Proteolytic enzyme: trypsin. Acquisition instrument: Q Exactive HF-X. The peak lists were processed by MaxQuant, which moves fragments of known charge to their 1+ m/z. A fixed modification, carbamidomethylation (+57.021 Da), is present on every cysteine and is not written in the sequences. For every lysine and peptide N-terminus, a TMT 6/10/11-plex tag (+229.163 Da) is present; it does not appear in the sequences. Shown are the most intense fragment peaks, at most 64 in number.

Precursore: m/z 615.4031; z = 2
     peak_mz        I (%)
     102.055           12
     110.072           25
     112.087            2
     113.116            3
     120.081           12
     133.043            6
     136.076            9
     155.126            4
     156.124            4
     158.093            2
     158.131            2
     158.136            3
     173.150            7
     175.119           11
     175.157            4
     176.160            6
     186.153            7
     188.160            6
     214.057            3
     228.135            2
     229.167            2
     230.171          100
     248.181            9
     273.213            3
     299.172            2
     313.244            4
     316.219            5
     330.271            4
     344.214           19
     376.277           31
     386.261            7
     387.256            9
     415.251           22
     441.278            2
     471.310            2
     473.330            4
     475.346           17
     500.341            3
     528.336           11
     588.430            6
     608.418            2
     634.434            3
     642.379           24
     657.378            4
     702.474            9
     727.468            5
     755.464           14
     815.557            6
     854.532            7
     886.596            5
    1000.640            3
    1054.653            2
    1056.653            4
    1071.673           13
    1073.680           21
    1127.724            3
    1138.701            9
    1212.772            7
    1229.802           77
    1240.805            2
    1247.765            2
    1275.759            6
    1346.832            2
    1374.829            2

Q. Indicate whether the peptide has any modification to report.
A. No.

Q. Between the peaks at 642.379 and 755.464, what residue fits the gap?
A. Here the gap is 113.085, a match for leucine or isoleucine (L/I) with its residue mass of 113.084.

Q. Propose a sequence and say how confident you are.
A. NALNIVK (99%)

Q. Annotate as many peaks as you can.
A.
m/z 230.171: whole tag
m/z 1229.802: parent
m/z 376.277: y1
m/z 642.379: b4
m/z 415.251: b2
m/z 344.214: b1
m/z 475.346: y2
m/z 755.464: b5
m/z 528.336: b3
m/z 387.256: a2
m/z 702.474: y4
m/z 854.532: b6
m/z 815.557: y5
m/z 588.430: y3
m/z 727.468: a5
m/z 316.219: a1
m/z 886.596: y6
m/z 500.341: a3
m/z 299.172: internal ALN

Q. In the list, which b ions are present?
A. b1, b2, b3, b4, b5 and b6.

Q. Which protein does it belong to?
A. C-Jun-amino-terminal kinase-interacting protein 4 (SPAG9, O60271), residues 425 to 431.